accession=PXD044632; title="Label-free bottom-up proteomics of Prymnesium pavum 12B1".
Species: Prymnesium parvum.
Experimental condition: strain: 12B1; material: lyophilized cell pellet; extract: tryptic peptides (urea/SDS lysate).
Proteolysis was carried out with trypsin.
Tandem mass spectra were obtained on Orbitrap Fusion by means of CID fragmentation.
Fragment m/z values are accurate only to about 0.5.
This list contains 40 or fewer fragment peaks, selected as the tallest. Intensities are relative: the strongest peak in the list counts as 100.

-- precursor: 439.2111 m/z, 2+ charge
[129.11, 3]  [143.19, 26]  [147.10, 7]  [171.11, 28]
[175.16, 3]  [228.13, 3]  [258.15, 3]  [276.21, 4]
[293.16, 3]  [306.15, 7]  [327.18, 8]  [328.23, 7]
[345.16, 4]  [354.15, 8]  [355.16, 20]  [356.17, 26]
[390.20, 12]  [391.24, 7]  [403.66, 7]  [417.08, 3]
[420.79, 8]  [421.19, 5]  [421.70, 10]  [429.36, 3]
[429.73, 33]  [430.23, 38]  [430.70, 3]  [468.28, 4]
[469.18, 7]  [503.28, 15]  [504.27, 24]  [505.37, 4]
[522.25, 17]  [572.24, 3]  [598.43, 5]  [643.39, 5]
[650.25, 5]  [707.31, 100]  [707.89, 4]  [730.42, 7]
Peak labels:
175.16 → y1 +R
306.15 → y2 +M
522.25 → y4 +SE
650.25 → y5 +Q
707.31 → y6 +G
354.15 → y6 2+
403.66 → y7 2+ +V
171.11 → b2 +AV
228.13 → b3 +G
356.17 → b4 +Q
572.24 → b6 +SE
504.27 → y4-H2O
143.19 → a2
430.23 → precursor-H2O 2+
505.37 → y4-H2O iso1
Assignment: AVGQSEMR, 99%
Elemental formula: C34H60N12O13S; Calculated mass: 876.4124 Da; Mass error: -5.4 ppm; Share of listed intensity explained: 61%; Cleavages seen: 6 of 7; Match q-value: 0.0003; Residues whose order the peaks leave open: S5-E6